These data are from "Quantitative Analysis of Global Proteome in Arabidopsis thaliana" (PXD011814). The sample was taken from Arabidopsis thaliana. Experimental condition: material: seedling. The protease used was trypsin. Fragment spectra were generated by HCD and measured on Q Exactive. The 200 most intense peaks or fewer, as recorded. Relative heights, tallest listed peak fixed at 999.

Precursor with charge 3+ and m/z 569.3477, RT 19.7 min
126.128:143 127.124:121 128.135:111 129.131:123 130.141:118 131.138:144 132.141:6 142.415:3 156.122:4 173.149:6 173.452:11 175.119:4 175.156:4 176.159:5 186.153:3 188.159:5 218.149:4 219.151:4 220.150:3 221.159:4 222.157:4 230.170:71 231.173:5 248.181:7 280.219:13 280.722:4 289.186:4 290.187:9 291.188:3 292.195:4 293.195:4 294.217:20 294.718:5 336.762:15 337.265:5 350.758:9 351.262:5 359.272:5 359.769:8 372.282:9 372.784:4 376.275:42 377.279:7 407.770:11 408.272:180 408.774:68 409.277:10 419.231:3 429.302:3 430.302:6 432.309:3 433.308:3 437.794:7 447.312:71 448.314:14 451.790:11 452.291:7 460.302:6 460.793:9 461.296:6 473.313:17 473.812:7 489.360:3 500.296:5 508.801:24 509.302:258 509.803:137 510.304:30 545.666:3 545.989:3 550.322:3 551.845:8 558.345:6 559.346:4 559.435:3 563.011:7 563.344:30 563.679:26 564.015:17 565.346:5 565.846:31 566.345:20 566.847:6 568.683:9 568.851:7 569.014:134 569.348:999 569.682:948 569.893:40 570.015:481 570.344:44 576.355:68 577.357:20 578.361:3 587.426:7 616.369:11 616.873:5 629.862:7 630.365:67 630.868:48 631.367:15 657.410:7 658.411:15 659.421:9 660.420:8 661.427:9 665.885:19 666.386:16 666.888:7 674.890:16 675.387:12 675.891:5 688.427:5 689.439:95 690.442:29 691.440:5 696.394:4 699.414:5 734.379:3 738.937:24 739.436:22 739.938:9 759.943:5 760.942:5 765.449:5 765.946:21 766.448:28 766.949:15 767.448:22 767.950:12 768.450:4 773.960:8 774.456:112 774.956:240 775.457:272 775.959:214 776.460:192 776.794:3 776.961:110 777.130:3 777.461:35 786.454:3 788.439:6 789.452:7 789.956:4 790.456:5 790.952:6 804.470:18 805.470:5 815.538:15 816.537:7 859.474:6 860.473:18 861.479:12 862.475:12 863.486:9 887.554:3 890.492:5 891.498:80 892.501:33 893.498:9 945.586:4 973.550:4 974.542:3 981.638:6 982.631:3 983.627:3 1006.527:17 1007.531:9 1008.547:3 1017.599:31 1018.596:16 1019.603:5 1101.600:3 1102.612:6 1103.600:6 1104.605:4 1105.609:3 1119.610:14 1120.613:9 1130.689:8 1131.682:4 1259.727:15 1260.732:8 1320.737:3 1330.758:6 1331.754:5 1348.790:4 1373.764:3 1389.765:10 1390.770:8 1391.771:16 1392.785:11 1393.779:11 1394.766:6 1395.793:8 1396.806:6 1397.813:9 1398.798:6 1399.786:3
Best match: (tmt)-K(tmt)LDSDIEAK(tmt) (confidence 50%); else (tmt)-K(tmt)IDSDIEAK(tmt) (confidence 50%)
Peak annotations, taking the likeliest candidate:
376.28	y1
447.31	y2
576.36	y3
689.44	y4
804.47	y5
891.50	y6
1006.53	y7
1119.61	y8
587.43	b1
294.22	b1 2+
350.76	b2 2+
815.54	b3
408.27	b3 2+
451.79	b4 2+
1017.60	b5
509.30	b5 2+
1130.69	b6
565.85	b6 2+
1259.73	b7
630.37	b7 2+
1330.76	b8
665.89	b8 2+
429.30	y2-H2O
558.35	y3-H2O
786.45	y5-H2O
1101.60	y8-H2O
500.30	b5-H2O 2+
559.44	a1
563.34	parent-H2O 3+
569.35	parent 3+
230.17	cleaved tag
126.13	reporter ion
127.12	reporter ion
128.14	reporter ion
129.13	reporter ion
130.14	reporter ion
131.14	reporter ion
132.14	reporter ion 13C
231.17	cleaved tag 13C
294.72	b1 2+ 13C
351.26	b2 2+ 13C
377.28	y1 13C
408.77	b3 2+ 13C
409.28	b3 2+ 13C2
448.31	y2 13C
452.29	b4 2+ 13C
509.80	b5 2+ 13C
510.30	b5 2+ 13C2
559.35	y3-H2O 13C
563.68	parent-H2O 3+ 13C
564.02	parent-H2O 3+ 13C2
566.35	b6 2+ 13C
566.85	b6 2+ 13C2
569.68	parent 3+ 13C
570.02	parent 3+ 13C2
570.34	parent 3+ 13C3
577.36	y3 13C
578.36	y3 13C2
630.87	b7 2+ 13C
631.37	b7 2+ 13C2
666.39	b8 2+ 13C
666.89	b8 2+ 13C2
690.44	y4 13C
691.44	y4 13C2
805.47	y5 13C
816.54	b3 13C
892.50	y6 13C
893.50	y6 13C2
1007.53	y7 13C
1018.60	b5 13C
1019.60	b5 13C2
1120.61	y8 13C
1131.68	b6 13C
1260.73	b7 13C
1331.75	b8 13C